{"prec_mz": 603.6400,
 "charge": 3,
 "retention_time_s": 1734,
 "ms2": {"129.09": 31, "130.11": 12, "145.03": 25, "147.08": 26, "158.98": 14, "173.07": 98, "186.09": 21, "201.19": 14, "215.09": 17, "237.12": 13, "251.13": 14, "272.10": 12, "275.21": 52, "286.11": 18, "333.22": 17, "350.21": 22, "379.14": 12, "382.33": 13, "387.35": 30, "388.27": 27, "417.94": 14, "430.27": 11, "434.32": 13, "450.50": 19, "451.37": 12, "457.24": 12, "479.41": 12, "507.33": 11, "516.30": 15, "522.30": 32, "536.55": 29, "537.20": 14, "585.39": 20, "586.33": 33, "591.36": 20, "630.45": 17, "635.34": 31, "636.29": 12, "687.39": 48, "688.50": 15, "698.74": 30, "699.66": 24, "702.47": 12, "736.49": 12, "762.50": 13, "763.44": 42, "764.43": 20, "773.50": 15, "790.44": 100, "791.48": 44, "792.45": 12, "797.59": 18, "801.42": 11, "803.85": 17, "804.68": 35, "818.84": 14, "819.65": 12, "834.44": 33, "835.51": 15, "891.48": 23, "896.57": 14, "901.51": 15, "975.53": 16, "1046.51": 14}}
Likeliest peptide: [Carbamyl]-EIVHIQAGQCGNQIGAK, about even; else [Carbamyl]-EIVHLQAGQCGNQIGAK, about even
Measured neutral mass: 1807.898 Da
Assignments (first sequence): 129.09 -> y1-H2O+, 145.03 -> a1+, 147.08 -> y1+, 173.07 -> b1+, 275.21 -> y3+, 286.11 -> b2+, 382.33 -> b6++, 388.27 -> y4+, 417.94 -> b7++, 516.30 -> y5+, 522.30 -> b4+, 630.45 -> y6+, 635.34 -> b5+, 636.29 -> b5+ M+1, 687.39 -> y7+, 688.50 -> y7+ M+1, 702.47 -> b13-H2O++, 762.50 -> y15++, 763.44 -> b6+, 764.43 -> b6+ M+1, 790.44 -> y8+, 791.48 -> y8+ M+1, 834.44 -> b7+, 835.51 -> b7+ M+1, 891.48 -> b8+, 975.53 -> y10+, 1046.51 -> y11+

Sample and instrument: Sample origin: Mus musculus. Experimental condition: strain: C57BL/6J; material: sciatic nerve myelin fraction (pooled nerves); extract: myelin isolated by sucrose gradient ultracentrifugation. Protein digestion was performed with trypsin. Measured on Orbitrap Fusion Lumos (HCD). Low-resolution MS/MS; allow 0.5 m/z on fragment masses.